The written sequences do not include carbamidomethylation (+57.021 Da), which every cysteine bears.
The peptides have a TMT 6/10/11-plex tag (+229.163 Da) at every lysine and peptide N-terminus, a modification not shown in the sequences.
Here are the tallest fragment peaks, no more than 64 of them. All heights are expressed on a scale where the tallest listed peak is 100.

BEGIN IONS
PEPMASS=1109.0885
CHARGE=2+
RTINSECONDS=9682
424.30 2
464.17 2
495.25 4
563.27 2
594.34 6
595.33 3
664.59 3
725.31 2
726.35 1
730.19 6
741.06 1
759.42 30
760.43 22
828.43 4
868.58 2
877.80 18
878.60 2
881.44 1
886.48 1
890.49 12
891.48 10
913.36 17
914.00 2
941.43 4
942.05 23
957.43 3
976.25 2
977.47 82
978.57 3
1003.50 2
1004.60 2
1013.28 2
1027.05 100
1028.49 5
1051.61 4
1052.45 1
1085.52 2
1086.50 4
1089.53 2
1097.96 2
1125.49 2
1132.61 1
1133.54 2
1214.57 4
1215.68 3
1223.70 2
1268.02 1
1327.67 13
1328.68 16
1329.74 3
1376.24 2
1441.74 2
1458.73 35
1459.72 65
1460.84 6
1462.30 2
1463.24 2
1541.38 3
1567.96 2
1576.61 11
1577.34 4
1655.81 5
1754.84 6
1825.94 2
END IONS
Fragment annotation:
y6: 563.27
y8: 759.42
y9: 890.49
y10: 1003.50
b7: 957.43
b8: 1085.52
b9: 1214.57
b10: 1327.67
b11: 1458.73
b11-NH3: 1441.74
y10 M+1: 1004.60
b9 M+1: 1215.68
Proposed peptides:
1. ILDDEAAQELMPVVAGAVF (probable, 90%)
Mass error: +1.0 ppm | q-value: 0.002 | From protein: Nuclear pore complex protein Nup205 (NUP205, Q92621) | Protein's organism: Homo sapiens | Precursor neutral mass: 2216.162 Da | Cleavage: one end was not made by the enzyme | Residues the ladder does not order: I1-A7, P12-V13, V14-F19

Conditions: Species of origin: Homo sapiens. The sample: fraction: 5. Digestion enzyme: trypsin. Acquired on Orbitrap Fusion Lumos with CID. Low-resolution MS/MS; allow 0.5 m/z on fragment masses.